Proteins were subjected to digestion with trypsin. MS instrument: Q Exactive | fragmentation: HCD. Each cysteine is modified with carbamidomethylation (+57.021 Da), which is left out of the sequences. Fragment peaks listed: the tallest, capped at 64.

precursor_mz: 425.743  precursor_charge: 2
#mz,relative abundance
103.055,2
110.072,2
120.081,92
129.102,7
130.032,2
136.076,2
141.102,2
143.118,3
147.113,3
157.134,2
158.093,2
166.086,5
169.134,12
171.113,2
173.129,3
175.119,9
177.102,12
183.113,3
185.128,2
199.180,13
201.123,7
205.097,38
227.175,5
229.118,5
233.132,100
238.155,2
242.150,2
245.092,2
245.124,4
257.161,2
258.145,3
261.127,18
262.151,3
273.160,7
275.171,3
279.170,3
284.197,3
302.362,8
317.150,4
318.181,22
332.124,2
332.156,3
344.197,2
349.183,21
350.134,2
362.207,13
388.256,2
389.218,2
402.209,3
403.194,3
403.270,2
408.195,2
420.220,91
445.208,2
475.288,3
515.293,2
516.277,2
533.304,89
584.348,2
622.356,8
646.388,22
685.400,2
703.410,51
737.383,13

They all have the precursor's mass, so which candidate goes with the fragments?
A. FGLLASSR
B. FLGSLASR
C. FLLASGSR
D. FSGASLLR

Result: A, FGLLASSR. Matched ions (b and y): 9 for A, 5 for B, 3 for C and 2 for D.

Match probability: 99%
Identified fragments:
- 120.081: immonium F
- 143.118: internal GL-CO
- 157.134: internal LA-CO
- 158.093: y1-NH3
- 171.113: internal GL
- 175.119: y1
- 177.102: a2
- 185.128: internal LA
- 199.180: internal LL-CO
- 205.097: b2
- 227.175: internal LL
- 245.124: y2-NH3
- 262.151: y2
- 284.197: internal GLL
- 318.181: b3
- 332.156: y3-NH3
- 349.183: y3
- 402.209: y4-H2O
- 403.194: y4-NH3
- 420.220: y4
- 515.293: y5-H2O
- 516.277: y5-NH3
- 533.304: y5
- 646.388: y6
- 685.400: y7-H2O
- 703.410: y7